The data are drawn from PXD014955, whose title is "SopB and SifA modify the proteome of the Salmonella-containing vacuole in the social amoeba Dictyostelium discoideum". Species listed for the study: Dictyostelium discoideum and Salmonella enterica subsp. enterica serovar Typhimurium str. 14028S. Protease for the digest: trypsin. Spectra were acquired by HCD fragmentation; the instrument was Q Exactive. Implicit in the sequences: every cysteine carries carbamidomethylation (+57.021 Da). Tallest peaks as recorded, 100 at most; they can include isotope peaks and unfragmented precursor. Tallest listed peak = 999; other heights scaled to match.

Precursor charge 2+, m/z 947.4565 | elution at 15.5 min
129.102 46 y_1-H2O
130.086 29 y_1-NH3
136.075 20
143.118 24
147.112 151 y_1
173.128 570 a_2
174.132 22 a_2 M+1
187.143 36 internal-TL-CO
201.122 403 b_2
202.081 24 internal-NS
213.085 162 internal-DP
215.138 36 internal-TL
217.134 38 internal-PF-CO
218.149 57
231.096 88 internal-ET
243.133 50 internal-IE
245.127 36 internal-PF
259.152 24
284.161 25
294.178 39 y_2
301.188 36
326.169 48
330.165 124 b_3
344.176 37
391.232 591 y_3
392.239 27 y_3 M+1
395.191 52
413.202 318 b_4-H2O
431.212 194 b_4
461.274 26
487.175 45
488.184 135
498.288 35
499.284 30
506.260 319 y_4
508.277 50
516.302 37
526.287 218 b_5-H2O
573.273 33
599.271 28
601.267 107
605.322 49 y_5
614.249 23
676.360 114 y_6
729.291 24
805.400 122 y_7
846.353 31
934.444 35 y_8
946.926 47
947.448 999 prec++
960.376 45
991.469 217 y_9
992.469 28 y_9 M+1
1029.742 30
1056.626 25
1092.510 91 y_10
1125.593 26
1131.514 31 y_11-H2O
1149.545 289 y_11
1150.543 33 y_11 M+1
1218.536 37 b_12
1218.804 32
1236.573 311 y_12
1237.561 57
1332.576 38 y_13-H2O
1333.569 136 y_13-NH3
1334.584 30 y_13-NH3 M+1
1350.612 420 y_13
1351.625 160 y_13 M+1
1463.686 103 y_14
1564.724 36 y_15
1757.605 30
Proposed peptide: SIETLNSGTGEEAVDPFK (firm)
Molecular formula: C81H128N20O32
Precursor error: -1.0 ppm
Intensity explained: 85%
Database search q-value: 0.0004
Species: Dictyostelium discoideum
Neutral mass: 1892.898 Da